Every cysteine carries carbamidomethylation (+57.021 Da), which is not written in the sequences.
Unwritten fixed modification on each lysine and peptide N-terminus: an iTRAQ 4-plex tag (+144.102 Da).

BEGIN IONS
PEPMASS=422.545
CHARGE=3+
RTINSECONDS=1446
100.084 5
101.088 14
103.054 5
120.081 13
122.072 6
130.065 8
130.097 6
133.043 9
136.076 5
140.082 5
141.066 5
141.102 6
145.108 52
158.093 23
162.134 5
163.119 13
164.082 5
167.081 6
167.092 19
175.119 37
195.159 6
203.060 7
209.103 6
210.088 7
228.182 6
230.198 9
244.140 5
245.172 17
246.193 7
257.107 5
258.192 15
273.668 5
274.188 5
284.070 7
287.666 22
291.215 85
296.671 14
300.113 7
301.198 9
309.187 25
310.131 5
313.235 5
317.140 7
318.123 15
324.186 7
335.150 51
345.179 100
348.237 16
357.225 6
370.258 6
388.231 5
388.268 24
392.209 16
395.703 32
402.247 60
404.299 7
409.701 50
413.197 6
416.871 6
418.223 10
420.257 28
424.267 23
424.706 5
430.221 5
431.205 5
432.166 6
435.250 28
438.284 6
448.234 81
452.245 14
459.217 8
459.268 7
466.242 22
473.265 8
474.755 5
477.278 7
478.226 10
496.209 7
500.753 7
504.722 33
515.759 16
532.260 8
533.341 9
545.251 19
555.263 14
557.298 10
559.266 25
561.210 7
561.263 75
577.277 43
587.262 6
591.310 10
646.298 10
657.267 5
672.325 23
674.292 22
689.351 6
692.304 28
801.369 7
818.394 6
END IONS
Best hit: LCRDELCR
Estimated confidence: confident
Alternatives: none in contention
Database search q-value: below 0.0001; From protein: Complement C3 (C3, P01024); Protein positions: 1505-1512; Neutral mass: 1264.613 Da; Order taken from the database: none
Interpreted peaks:
* 175.119 = y1
* 335.150 = y2
* 448.234 = y3
* 577.277 = y4
* 692.304 = y5
* 424.706 = y6^2+
* 504.722 = y7^2+
* 258.192 = b1
* 418.223 = b2
* 287.666 = b3^2+
* 689.351 = b4
* 345.179 = b4^2+
* 818.394 = b5
* 409.701 = b5^2+
* 466.242 = b6^2+
* 158.093 = y1-17
* 317.140 = y2-18
* 318.123 = y2-17
* 430.221 = y3-18
* 431.205 = y3-17
* 559.266 = y4-18
* 674.292 = y5-18
* 496.209 = y7-17^2+
* 557.298 = b3-17
* 672.325 = b4-17
* 801.369 = b5-17
* 230.198 = a1
* 416.871 = parent-17^3+
* 432.166 = int CRD
* 561.210 = int CRDE
* 133.043 = immonium C(cam)
* 145.108 = tag ion

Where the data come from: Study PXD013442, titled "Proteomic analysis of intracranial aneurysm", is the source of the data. Derived from Homo sapiens. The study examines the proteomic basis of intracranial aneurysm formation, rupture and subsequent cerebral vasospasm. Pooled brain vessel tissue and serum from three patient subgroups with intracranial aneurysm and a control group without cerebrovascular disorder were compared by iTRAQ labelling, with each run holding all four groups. Experimental condition: material: brain vessel tissue; groups in itraq mix: control and three intracranial aneurysm subgroups (pooled). The proteins were cleaved with trypsin. Spectra were recorded on LTQ Orbitrap using HCD fragmentation.